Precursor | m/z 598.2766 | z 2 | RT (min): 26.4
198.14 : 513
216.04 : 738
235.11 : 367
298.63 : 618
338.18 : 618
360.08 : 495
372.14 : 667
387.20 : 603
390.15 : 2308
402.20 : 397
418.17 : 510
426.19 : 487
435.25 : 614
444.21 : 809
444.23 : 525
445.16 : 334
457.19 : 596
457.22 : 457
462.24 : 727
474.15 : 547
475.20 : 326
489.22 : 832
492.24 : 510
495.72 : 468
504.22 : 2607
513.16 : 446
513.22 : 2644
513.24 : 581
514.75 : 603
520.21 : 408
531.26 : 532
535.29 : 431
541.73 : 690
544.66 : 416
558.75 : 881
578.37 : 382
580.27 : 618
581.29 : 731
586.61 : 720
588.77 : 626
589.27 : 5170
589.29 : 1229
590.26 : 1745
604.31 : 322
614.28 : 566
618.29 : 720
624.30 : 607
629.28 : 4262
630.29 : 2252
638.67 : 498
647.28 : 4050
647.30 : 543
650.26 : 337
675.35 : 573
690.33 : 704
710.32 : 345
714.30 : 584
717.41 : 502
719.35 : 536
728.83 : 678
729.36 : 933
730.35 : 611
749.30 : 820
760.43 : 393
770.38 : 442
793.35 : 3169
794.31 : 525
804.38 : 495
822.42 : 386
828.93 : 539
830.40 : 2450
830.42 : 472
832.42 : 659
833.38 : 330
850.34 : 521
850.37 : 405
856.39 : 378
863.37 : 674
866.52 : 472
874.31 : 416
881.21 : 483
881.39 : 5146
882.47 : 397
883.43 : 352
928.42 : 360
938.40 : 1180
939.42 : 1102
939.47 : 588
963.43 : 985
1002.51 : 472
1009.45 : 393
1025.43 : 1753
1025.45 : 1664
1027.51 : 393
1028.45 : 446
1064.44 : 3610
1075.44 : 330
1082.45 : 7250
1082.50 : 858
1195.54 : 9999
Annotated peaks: 390.15 -> y2, 489.22 -> y3, 590.26 -> y4, 647.28 -> y5, 881.39 -> y7, 938.40 -> y8, 1025.43 -> y9, 513.22 -> y9^2, 1082.45 -> y10, 541.73 -> y10^2, 402.20 -> b5, 629.28 -> y5-H2O, 863.37 -> y7-H2O, 504.22 -> y9-H2O^2, 1064.44 -> y10-H2O, 531.26 -> b6-H2O, 589.27 -> p-H2O^2, 1195.54 -> p, 235.11 -> internal-SF, 216.04 -> Y(ph) immonium
Suggested sequence: IGSGSFGTVY(ph)K (99%)
Modified residues: phosphorylation on Y10
Mass error: +5.4 ppm
Intensity explained: 52%
Backbone bonds with an ion: 9 of 10
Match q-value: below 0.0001
Measured neutral mass: 1194.539 Da
Order not shown by the fragments: Y10-K11

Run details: Taxon: Homo sapiens. Sample conditions: strain: HEK293T; material: cell lysate; extract: TiO2 phosphopeptide enrichment. Proteolysis was carried out with trypsin.